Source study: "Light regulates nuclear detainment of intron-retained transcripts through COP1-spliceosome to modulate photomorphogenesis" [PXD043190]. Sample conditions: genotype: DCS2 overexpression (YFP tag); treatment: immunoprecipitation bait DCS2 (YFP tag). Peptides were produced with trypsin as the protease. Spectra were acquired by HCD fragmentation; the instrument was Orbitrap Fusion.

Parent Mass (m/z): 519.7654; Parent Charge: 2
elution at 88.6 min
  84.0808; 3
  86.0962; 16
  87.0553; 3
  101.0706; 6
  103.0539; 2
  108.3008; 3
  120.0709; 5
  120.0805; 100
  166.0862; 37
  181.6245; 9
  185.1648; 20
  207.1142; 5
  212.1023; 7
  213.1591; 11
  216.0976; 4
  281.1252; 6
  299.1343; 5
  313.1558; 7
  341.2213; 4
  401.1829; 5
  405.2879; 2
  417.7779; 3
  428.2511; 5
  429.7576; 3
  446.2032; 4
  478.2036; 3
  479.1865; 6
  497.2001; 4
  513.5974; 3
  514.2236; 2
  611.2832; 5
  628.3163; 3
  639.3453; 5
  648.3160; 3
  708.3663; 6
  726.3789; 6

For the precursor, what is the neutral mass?
The calculation (m/z − 1.00728) × 2 returns 1037.516 Da.

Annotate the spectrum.
120.0805 [Imm-F]; 166.0862 [y1]; 185.1648 [a2]; 86.0962 [Imm-L/I]; 213.1591 [b2]; 212.1023 [internal PN]; 313.1558 [y2]; 708.3663 [b7-H2O]; 101.0706 [Imm-Q]; 726.3789 [b7]; 281.1252 [internal SPN-H2O]; 428.2511 [b4]; 611.2832 [y5]; 639.3453 [b6]; 299.1343 [internal SPN]; 341.2213 [b3]; 446.2032 [internal PNSF]; 216.0976 [internal QS]; 497.2001 [y4-NH3]; 87.0553 [Imm-N]; 514.2236 [y4]

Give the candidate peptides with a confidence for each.
LVQSPNSFF [confident]

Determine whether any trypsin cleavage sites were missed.
It has none.